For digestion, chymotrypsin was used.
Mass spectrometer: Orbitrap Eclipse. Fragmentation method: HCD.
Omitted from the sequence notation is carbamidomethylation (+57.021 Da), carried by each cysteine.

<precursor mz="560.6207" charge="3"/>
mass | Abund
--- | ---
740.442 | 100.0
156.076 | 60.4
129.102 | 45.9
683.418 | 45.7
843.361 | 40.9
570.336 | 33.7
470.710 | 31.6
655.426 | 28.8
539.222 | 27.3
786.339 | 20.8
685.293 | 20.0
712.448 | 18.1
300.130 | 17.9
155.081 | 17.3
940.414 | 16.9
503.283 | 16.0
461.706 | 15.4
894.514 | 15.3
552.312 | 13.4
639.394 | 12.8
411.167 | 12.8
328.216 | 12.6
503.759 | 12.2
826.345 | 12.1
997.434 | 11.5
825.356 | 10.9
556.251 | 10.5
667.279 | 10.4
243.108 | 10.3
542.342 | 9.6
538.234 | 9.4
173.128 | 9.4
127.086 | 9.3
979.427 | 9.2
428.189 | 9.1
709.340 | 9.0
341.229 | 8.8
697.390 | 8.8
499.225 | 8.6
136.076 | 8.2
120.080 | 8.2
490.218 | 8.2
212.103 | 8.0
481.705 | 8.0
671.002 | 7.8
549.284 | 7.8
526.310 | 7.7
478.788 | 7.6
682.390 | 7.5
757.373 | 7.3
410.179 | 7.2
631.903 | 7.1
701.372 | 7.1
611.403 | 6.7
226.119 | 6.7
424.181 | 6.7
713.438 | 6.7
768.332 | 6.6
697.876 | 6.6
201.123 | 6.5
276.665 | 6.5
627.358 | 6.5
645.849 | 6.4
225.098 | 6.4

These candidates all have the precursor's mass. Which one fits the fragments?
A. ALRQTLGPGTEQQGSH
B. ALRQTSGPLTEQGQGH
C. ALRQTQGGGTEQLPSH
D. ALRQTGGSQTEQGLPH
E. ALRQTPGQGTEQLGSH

Candidate A: ALRQTLGPGTEQQGSH.

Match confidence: high, 99%
Assigned peaks: 156.076 y1, 243.108 y2, 300.130 y3, 428.189 y4, 556.251 y5, 685.293 y6, 786.339 y7, 843.361 y8, 940.414 y9, 470.710 y9^2, 997.434 y10, 499.225 y10^2, 341.229 b3, 570.336 b5, 683.418 b6, 740.442 b7, 894.514 b9, 225.098 y2-18, 410.179 y4-18, 411.167 y4-17, 538.234 y5-18, 539.222 y5-17, 667.279 y6-18, 768.332 y7-18, 825.356 y8-18, 461.706 y9-18^2, 979.427 y10-18, 490.218 y10-18^2, 276.665 b5-18^2, 542.342 a5, 655.426 a6, 712.448 a7, 127.086 int GP-28, 155.081 int GP, 212.103 int GPG